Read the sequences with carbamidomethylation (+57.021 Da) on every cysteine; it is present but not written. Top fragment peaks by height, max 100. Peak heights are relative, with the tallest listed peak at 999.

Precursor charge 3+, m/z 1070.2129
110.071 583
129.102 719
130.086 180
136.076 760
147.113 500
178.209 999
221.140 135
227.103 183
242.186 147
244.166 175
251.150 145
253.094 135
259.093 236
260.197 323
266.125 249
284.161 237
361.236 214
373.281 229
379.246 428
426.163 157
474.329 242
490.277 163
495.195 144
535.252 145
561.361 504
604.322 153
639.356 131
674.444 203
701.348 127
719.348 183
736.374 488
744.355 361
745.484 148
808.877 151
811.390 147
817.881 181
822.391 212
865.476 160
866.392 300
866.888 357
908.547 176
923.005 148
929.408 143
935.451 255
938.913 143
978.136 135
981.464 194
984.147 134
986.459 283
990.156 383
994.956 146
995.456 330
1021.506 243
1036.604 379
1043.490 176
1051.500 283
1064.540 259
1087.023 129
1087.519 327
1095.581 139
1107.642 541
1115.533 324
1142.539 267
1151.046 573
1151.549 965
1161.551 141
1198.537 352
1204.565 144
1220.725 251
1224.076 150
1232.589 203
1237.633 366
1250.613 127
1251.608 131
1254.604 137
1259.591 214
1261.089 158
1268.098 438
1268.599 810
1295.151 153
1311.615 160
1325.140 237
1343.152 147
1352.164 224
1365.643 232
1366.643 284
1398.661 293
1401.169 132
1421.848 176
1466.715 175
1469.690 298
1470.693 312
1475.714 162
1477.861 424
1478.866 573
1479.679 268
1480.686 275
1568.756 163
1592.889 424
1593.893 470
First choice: KIHQNN[+0.9840]GLDTENNHN[+0.9840]GSLLAGAYAISTLIK [95%]
Elemental formula: C138H222N40O48
Theoretical neutral mass: 3207.6160 Da
Mass error: +0.3 ppm
Bond coverage: 21 of 29
Measured neutral mass: 3207.617 Da
Ions assigned: 110.071 (Imm-H); 129.102 (y1-H2O); 130.086 (y1-NH3); 136.076 (Imm-Y); 147.113 (y1); 242.186 (b2); 251.150 (internal-IH); 253.094 (internal-HN[+0.9840]); 260.197 (y2); 266.125 (internal-HQ); 361.236 (b3-H2O); 373.281 (y3); 379.246 (b3); 474.329 (y4); 495.195 (internal-HQNN[+0.9840]); 561.361 (y5); 604.322 (b5-NH3); 674.444 (y6); 719.348 (b6-NH3); 736.374 (b6); 745.484 (y7); 808.877 (b14(2+)); 865.476 (y17(2+)); 866.392 (b15(2+)); 866.888 (b15(2+) isotope); 908.547 (y8); 929.408 (b17-H2O(2+)); 994.956 (b18(2+)); 995.456 (b18(2+) isotope); 1021.506 (b9); 1036.604 (y10); 1051.500 (b19(2+)); 1064.540 (precursor-NH3(3+)); 1087.023 (b20(2+)); 1087.519 (b20(2+) isotope); 1107.642 (y11); 1115.533 (b21(2+)); 1142.539 (b22-NH3(2+)); 1151.046 (b22(2+)); 1151.549 (b22(2+) isotope); 1220.725 (y12); 1224.076 (b23-NH3(2+)); 1232.589 (b23(2+)); 1251.608 (b11); 1259.591 (b24-NH3(2+)); 1268.098 (b24(2+)); 1268.599 (b24(2+) isotope); 1343.152 (y26-NH3(2+)); 1365.643 (b12); 1366.643 (b12 isotope); 1466.715 (b28-NH3(2+)); 1475.714 (y28-NH3(2+)); 1477.861 (y15); 1478.866 (y15 isotope); 1479.679 (b13); 1480.686 (b13 isotope); 1592.889 (y16); 1593.893 (y16 isotope)

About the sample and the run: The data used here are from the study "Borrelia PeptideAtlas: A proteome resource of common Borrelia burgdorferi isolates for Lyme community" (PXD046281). Biological source: Borreliella burgdorferi.